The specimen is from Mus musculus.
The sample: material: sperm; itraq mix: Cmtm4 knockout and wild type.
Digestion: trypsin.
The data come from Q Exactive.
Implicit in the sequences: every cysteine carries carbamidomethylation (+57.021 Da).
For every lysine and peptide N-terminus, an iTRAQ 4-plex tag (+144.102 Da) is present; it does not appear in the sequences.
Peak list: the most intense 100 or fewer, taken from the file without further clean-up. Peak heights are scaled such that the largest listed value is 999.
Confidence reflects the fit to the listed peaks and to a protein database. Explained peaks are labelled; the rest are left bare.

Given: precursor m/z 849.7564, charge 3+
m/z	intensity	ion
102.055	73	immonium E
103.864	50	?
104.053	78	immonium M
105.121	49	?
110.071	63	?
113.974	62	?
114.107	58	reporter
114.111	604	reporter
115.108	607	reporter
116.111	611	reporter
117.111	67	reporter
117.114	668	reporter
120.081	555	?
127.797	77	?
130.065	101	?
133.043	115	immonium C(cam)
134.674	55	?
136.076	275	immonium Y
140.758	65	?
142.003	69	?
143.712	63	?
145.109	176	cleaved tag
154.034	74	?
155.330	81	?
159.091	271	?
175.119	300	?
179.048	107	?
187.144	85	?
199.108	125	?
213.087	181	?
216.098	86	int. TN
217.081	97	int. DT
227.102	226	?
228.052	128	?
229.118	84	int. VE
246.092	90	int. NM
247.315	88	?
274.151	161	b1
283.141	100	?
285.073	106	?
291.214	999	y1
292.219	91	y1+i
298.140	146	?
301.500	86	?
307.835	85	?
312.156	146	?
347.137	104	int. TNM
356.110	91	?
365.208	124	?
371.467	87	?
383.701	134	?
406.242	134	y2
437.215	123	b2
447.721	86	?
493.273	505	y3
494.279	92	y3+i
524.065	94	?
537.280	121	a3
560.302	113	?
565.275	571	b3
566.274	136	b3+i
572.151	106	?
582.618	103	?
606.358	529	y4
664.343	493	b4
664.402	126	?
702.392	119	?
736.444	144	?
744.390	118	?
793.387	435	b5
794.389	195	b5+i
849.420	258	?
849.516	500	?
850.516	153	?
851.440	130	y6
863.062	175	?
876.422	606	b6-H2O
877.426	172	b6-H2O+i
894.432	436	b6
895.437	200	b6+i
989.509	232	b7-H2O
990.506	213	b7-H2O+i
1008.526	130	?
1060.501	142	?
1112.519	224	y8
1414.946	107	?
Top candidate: EYQVETIVDTLCTNMLSDK
Confidence in the match: near certain
Molecular formula: C103[13C]6H179N25[15N]2O38S2 | Precursor error: -0.6 ppm | Backbone bonds with an ion: 12 of 18 | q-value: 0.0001 | From protein: Cullin-associated NEDD8-dissociated protein 1 (Cand1, Q6ZQ38) | Position in protein: 81-99